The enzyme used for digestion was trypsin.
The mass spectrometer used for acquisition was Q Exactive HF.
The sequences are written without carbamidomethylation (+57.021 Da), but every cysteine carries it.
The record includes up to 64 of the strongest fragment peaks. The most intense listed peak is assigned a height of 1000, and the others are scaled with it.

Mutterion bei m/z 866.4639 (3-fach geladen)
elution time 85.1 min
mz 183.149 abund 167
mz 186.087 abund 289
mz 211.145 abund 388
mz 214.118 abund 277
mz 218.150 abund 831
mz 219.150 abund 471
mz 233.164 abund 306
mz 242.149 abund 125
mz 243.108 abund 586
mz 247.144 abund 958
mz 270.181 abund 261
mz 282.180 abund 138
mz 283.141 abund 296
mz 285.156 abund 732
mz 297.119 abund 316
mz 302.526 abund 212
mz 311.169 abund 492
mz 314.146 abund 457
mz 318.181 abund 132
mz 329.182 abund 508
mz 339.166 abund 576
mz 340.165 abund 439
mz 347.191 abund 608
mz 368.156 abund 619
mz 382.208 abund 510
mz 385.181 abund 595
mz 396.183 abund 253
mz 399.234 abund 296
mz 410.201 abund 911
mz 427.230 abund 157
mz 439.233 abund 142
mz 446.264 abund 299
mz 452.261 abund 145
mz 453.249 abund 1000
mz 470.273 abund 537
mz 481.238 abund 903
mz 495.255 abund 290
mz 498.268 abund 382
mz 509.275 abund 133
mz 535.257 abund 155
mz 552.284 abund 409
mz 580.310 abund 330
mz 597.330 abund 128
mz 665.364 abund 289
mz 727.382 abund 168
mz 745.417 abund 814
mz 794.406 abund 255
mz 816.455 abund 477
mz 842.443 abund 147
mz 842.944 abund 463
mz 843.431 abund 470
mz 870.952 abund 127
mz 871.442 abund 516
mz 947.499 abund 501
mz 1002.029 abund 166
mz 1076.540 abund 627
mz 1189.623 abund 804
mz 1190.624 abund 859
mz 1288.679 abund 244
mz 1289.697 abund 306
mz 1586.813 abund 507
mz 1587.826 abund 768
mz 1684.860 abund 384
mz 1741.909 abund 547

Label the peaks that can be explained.
218.150 y2, 347.191 y3, 446.264 y4, 745.417 y7, 816.455 y8, 947.499 y9, 1076.540 y10, 1189.623 y11, 1288.679 y12, 1586.813 y15, 842.443 y16^2+, 870.952 y17^2+, 214.118 b3, 385.181 b5, 498.268 b6, 597.330 b7, 1190.624 b24^2+, 329.182 y3-18, 368.156 b5-17, 481.238 b6-17, 580.310 b7-17, 727.382 b8-17, 470.273 a6, 243.108 ANG internal, 270.181 GIV internal, 285.156 NGI internal, 314.146 AANG internal, 318.181 FIG internal, 339.166 GPPS internal, 399.234 GNKV internal, 495.255 PPSNV internal, 1587.826 y15 isotope

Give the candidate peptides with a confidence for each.
- AAANGIVFIGPPSNVLEMAGNKVEAK [0.99]

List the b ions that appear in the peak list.
b3, b5, b6, b7 and b24.